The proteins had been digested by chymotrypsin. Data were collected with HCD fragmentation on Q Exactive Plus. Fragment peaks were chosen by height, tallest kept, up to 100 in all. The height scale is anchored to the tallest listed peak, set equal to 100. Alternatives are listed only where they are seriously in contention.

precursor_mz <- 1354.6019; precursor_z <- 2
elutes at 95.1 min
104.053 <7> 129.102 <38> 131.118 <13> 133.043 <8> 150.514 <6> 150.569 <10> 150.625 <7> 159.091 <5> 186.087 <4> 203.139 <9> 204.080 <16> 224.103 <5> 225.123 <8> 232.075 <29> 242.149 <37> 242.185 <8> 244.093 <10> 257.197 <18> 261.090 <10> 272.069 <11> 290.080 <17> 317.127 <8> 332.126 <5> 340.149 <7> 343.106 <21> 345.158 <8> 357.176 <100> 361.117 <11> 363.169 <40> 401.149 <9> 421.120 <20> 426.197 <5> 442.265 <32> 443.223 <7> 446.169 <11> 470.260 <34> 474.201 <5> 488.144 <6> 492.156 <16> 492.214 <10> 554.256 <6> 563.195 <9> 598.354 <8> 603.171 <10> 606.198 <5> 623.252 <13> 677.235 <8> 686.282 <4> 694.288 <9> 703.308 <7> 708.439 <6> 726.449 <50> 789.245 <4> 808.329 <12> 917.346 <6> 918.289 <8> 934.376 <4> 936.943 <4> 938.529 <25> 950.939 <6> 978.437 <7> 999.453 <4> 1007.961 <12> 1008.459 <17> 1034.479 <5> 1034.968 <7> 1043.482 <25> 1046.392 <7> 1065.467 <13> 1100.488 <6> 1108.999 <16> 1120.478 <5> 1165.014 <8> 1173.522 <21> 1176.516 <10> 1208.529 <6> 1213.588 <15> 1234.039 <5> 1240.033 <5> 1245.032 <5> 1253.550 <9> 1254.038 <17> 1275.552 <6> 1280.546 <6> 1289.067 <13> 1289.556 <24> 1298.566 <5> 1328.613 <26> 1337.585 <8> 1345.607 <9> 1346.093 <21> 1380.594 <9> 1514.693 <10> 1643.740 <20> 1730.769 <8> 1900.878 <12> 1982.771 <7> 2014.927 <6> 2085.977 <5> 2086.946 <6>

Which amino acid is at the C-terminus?
Leucine or isoleucine (L/I)

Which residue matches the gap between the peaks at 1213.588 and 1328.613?
That is a gap of 115.025, so it matches aspartate (D) (residue mass 115.027).

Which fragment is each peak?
[(203.139, "y2 +AL"), (363.169, "y3 +C(cam)"), (492.214, "y4 +E"), (623.252, "y5 +M"), (694.288, "y6 +A"), (808.329, "y7 +N"), (978.437, "y9 +GL"), (1065.467, "y10 +S"), (1380.594, "y12 +WE"), (1982.771, "y17"), (1176.516, "y20++ +IKK"), (1234.039, "y21++ +D"), (242.149, "b2 +LQ"), (357.176, "b3 +D"), (470.260, "b4 +I"), (598.354, "b5 +K"), (726.449, "b6 +K"), (938.529, "b8 +PD"), (1213.588, "b10 +C(cam)D"), (1328.613, "b11 +D"), (1514.693, "b12 +W"), (1643.740, "b13 +E"), (1730.769, "b14 +S"), (1900.878, "b16 +GL"), (950.939, "b16++"), (2014.927, "b17 +N"), (1007.961, "b17++"), (1043.482, "b18++ +A"), (1108.999, "b19++ +M"), (1173.522, "b20++ +E"), (1289.067, "b22++ +C(cam)A"), (345.158, "y3-H2O"), (474.201, "y4-H2O"), (1289.556, "y22-NH3++"), (225.123, "b2-NH3"), (340.149, "b3-NH3"), (708.439, "b6-H2O"), (999.453, "b17-NH3++"), (1034.479, "b18-H2O++"), (1034.968, "b18-NH3++"), (1100.488, "b19-NH3++"), (1165.014, "b20-NH3++"), (1245.032, "b21-NH3++"), (1280.546, "b22-NH3++"), (442.265, "a4"), (1345.607, "p-H2O++"), (1346.093, "p-NH3++"), (186.087, "internal NA"), (204.080, "internal C(cam)A-CO"), (232.075, "internal C(cam)A"), (242.185, "internal IK"), (244.093, "internal QD"), (257.197, "internal KK"), (261.090, "internal ME"), (272.069, "internal EC(cam)-H2O"), (290.080, "internal EC(cam)"), (317.127, "internal NAM"), (332.126, "internal AME"), (343.106, "internal EC(cam)A-H2O"), (361.117, "internal EC(cam)A"), (421.120, "internal MEC(cam)"), (446.169, "internal NAME"), (488.144, "internal PDC(cam)D"), (492.156, "internal AMEC(cam)"), (603.171, "internal PDC(cam)DD"), (789.245, "internal PDC(cam)DDW"), (104.053, "immonium M"), (133.043, "immonium C(cam)"), (159.091, "immonium W"), (1008.459, "b17++ 13C")]

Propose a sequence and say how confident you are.
LQDIKKPDC(cam)DDWESGLNAMEC(cam)AL
Probability: 0.99
Runners-up: none

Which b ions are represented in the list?
b2, b3, b4, b5, b6, b8, b10, b11, b12, b13, b14, b16, b17, b18, b19, b20 and b22.

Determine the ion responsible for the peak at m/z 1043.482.
m/z 1043.482 is identified as b18++, representing the first 18 residues (LQDIKKPDCDDWESGLNA), charge 2+.

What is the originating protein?
Ferritin heavy chain (FTH1, P02794), residues 83 to 105.

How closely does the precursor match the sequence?
We calculate m/z 1354.6037, so the error is -1.3 ppm.